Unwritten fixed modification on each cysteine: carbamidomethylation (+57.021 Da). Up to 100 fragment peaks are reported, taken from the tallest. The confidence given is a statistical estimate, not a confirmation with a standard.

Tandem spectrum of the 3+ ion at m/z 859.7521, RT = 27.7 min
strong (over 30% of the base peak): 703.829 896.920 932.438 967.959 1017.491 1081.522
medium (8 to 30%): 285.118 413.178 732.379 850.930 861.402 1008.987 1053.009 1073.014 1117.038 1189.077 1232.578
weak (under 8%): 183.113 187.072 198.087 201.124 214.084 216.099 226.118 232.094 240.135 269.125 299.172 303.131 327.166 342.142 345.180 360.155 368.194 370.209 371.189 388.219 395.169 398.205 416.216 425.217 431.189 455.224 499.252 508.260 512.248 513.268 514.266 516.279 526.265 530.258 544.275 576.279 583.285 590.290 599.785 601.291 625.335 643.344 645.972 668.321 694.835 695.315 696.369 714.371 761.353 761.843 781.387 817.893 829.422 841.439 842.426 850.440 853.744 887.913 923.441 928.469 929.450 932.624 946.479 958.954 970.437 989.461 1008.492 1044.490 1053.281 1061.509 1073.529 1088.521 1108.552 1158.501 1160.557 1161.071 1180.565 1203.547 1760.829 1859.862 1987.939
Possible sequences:
#1 LSGSAGAVAAASLDAHHDVDRSAQDR, 0.99
Modified residues: none
Mass error: +0.7 ppm
Taxon: Frankia alni
Neutral mass: 2576.234 Da
Marked peaks: y18²⁺ = 967.96 | y21²⁺ = 1081.52 | y19²⁺ = 1017.49 | y12²⁺ = 703.83 | y17²⁺ = 932.44 | y16²⁺ = 896.92 | y20²⁺ = 1053.01 | y15²⁺ = 861.40 | y22²⁺ = 1117.04 | y24²⁺ = 1189.08 | y25²⁺ = 1232.58 | y6 = 732.38 | y21-NH3²⁺ = 1073.01 | y19-NH3²⁺ = 1008.99 | b7-H2O = 526.27 | b7 = 544.28 | y8 = 946.48 | b2 = 201.12 | y18-H2O²⁺ = 958.95 | y14²⁺ = 817.89 | b9 = 714.37 | y13²⁺ = 761.35 | b5 = 416.22 | b3-H2O = 240.14 | y8-H2O = 928.47 | b8 = 643.34 | internal SGSA = 303.13 | b20²⁺ = 923.44 | b8-H2O = 625.34 | b5-H2O = 398.21 | b4-H2O = 327.17 | b6-H2O = 455.22 | internal AGAV = 299.17 | b4 = 345.18 | a5 = 388.22 | y19-H2O²⁺ = 1008.49 | internal SGS = 232.09 | internal GSA-H2O = 198.09 | b9-H2O = 696.37 | y11²⁺ = 668.32 | y10-H2O = 1180.57 | y10²⁺ = 599.79 | y23²⁺ = 1160.56 | y9-NH3 = 1044.49 | internal SGS-H2O = 214.08 | a7 = 516.28 | y8-NH3 = 929.45 | p-H2O³⁺ = 853.74 | internal GSA = 216.10 | y12-H2O²⁺ = 694.84 | y16-H2O²⁺ = 887.91 | y9 = 1061.51 | y12-NH3²⁺ = 695.32 | b2-H2O = 183.11 | y5 = 576.28 | internal DA = 187.07

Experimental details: Taxonomy: Frankia alni ACN14a. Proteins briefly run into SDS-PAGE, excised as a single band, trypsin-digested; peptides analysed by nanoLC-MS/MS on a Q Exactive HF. Recorded for this sample: strain: ACN14a. Digestion enzyme: trypsin.